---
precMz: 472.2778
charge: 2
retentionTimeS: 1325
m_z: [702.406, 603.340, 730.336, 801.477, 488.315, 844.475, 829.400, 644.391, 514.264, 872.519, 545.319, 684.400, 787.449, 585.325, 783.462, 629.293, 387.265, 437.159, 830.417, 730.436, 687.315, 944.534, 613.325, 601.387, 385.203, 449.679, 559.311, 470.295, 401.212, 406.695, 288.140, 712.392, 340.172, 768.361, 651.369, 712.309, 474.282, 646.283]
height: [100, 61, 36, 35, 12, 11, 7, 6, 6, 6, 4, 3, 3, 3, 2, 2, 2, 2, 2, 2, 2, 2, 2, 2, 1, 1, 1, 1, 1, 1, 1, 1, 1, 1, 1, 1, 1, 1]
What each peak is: y3 (387.265) | y4 (488.315) | y5 (603.340) | y6 (702.406) | y7 (801.477) | y8 (872.519) | y5-18 (585.325) | y6-18 (684.400) | y7-18 (783.462) | internal AVVD (385.203)
Top hit: AAVVDTVLR (99%)
Modifications: none | Theoretical neutral mass: 942.5498 Da | Matched intensity: 69% | Bonds covered: 6 of 8 | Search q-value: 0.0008 | Protein match: Alcohol acetyltransferase (PDIGIT_LOCUS2447, A0A9W4U4T9) | Location: 132-140 | Taxon: Periconia digitata

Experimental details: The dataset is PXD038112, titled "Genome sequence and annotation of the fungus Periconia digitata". Species sampled: Periconia digitata. Peptides were produced with trypsin as the protease. Data were collected on timsTOF Pro.